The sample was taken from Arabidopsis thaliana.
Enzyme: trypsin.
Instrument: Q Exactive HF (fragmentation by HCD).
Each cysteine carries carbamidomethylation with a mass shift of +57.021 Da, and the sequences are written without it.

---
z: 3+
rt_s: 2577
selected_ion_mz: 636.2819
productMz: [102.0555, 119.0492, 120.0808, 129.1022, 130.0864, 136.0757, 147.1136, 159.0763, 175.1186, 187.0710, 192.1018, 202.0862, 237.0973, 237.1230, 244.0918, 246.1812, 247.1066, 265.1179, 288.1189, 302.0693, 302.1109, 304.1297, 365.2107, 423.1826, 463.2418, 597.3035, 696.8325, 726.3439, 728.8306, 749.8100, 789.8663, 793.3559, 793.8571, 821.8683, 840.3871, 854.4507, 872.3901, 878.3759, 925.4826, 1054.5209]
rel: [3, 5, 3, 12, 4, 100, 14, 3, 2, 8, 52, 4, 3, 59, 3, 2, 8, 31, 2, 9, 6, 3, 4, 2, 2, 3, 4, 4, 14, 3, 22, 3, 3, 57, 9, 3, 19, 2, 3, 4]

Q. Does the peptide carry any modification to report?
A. Yes. On the peptide: oxidation on M14.

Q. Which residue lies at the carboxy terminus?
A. It is lysine (K).

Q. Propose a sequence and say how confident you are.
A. YTGEGESEEAKEGM(ox)FVK (prob. 0.99)

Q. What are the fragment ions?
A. y1 = 147.1136 | y2 = 246.1812 | y5 = 597.3035 | y6 = 726.3439 | y7 = 854.4507 | y8 = 925.4826 | y8^2 = 463.2418 | y9 = 1054.5209 | y13^2 = 728.8306 | y14^2 = 793.3559 | y15^2 = 821.8683 | y16^2 = 872.3901 | b2 = 265.1179 | y1-H2O = 129.1022 | y1-NH3 = 130.0864 | y13-CH4SO^2 = 696.8325 | y15-CH4SO^2 = 789.8663 | y16-CH4SO^2 = 840.3871 | b2-H2O = 247.1066 | b3-H2O = 304.1297 | a2 = 237.1230 | int TG = 159.0763 | int GE = 187.0710 | int GEG = 244.0918 | int TGE = 288.1189 | immonium E = 102.0555 | immonium F = 120.0808 | immonium Y = 136.0757 | y14^2 13C = 793.8571

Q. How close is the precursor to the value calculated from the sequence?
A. We calculate m/z 636.2840, so the error is -3.3 ppm.

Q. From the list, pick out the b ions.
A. b2.

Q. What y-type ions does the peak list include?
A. y1, y2, y5, y6, y7, y8, y9, y13, y14, y15 and y16.

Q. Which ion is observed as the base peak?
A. Ion immonium Y is the peak at m/z 136.0757: the immonium ion of tyrosine.